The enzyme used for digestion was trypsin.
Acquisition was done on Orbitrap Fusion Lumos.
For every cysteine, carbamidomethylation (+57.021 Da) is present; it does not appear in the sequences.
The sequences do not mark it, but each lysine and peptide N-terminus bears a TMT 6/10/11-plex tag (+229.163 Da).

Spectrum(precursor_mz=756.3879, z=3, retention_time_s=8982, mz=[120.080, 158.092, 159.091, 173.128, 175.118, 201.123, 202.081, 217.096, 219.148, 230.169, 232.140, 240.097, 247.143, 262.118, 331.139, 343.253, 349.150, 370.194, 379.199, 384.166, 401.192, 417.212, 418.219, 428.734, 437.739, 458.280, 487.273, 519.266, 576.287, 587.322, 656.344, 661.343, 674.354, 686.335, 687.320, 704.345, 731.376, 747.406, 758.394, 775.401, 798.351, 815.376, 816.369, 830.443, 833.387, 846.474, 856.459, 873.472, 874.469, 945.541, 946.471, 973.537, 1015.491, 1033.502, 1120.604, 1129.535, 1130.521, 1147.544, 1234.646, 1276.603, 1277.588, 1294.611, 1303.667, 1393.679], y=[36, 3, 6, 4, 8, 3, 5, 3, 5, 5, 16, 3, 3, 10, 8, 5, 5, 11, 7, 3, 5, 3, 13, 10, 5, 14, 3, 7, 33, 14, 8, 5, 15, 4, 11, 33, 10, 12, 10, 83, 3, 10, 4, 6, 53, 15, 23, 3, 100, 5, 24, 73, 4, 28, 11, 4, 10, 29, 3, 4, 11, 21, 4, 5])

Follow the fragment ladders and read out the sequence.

With a charge of 3+, the precursor at m/z 756.3879 amounts to 2266.142 Da as a neutral molecule.

y ions, from the C-terminus, starting at water plus a proton (19.018):
y1 175.118: +156.100 = R
y2 232.140: +57.022 = G
y3 418.219: +186.079 = W
y4 519.266: +101.047 = T
y5 576.287: +57.021 = G
y6 704.345: +128.058 = Q
y7 833.387: +129.042 = E
y8 946.471: +113.084 = L/I
y9 1033.502: +87.031 = S
y10 1147.544: +114.042 = N
y11 1294.611: +147.067 = F
y12 1393.679: +99.068 = V
MH+ exceeds the last y ion by 873.47, corresponding to a gap (residues unknown)

b-ion series, N-terminus onward, starting at 1.007 (a proton):
b1 343.253: +342.246 = L/I with the terminal +229.16
b2 458.280: +115.027 = D
b3 587.322: +129.042 = E
b4 674.354: +87.032 = S
b5 775.401: +101.047 = T
b6 874.469: +99.068 = V
b7 973.537: +99.068 = V
b8 1120.604: +147.067 = F
b9 1234.646: +114.042 = N

Answer: the peptide is LDESTVVFNSLEQGTWGR, with calculated mass 2266.143 Da. The ladders do not distinguish L from I.

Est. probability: 99%
Peak labels: 874.47 -> b6, 775.40 -> b5, 973.54 -> b7, 833.39 -> y7, 120.08 -> immonium F, 576.29 -> y5, 704.35 -> y6, 1147.54 -> y10, 1033.50 -> y9, 946.47 -> y8, 856.46 -> b6-H2O, 1294.61 -> y11, 232.14 -> y2, 846.47 -> a6, 674.35 -> b4, 458.28 -> b2, 587.32 -> b3, 418.22 -> y3, 747.41 -> a5, 687.32 -> y6-NH3, 1277.59 -> y11-NH3, 1120.60 -> b8, 1130.52 -> y10-NH3, 815.38 -> y7-H2O, 262.12 -> int. FN, 656.34 -> b4-H2O, 175.12 -> y1, 331.14 -> int. FNS-H2O, 519.27 -> y4, 159.09 -> immonium W, 202.08 -> int. NS, 349.15 -> int. FNS, 1393.68 -> y12, 343.25 -> b1, 945.54 -> a7, 230.17 -> intact tag, 401.19 -> y3-NH3, 219.15 -> int. VF-CO, 1129.54 -> y10-H2O, 686.34 -> y6-H2O, 173.13 -> int. TV-CO, 1015.49 -> y9-H2O, 1303.67 -> b10-H2O, 1276.60 -> y11-H2O, 1234.65 -> b9, 247.14 -> int. VF, 201.12 -> int. TV, 158.09 -> y1-NH3